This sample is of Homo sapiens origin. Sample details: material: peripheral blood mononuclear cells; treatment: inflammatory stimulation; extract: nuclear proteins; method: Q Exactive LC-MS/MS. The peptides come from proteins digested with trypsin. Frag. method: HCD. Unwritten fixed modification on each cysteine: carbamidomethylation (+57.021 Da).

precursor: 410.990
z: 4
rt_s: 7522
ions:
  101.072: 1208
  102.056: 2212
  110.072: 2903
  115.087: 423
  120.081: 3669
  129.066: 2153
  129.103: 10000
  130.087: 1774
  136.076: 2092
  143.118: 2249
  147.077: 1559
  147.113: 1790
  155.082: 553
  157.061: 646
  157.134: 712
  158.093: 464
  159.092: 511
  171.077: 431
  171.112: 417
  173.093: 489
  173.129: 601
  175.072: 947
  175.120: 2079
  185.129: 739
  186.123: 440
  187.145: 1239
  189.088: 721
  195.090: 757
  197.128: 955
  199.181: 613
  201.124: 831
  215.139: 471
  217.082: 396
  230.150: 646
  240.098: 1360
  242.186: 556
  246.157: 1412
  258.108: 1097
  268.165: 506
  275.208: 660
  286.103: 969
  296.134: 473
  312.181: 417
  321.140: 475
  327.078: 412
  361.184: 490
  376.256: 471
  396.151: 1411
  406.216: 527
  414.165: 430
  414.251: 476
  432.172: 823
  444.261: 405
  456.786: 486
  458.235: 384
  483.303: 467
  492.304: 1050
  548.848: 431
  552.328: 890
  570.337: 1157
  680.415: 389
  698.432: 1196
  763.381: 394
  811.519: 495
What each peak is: 147.113 y1 | 275.208 y2 | 376.256 y3 | 570.337 y5 | 698.432 y6 | 811.519 y7 | 456.786 y8^2 | 492.304 y9^2 | 548.848 y10^2 | 175.072 b2 | 432.172 b4 | 129.103 y1-H2O | 130.087 y1-NH3 | 552.328 y5-H2O | 680.415 y6-H2O | 483.303 y9-H2O^2 | 157.061 b2-H2O | 286.103 b3-H2O | 414.165 b4-H2O | 147.077 a2 | 296.134 int GHT | 101.072 imm(Q) | 102.056 imm(E) | 110.072 imm(H)
Proposed peptides:
  SSEQILATLKGHTKK [high]
Mods: none | Molecular formula: C71H125N21O23 | Matched intensity: 49% | Backbone bonds with an ion: 11 of 14 | Protein match: Pre-mRNA-processing factor 19 (PRPF19, Q9UMS4) | Protein positions: 252-266 | Organism: Homo sapiens | Precursor neutral mass: 1639.931 Da | Residues whose order the peaks leave open: E3-Q4, G11-H12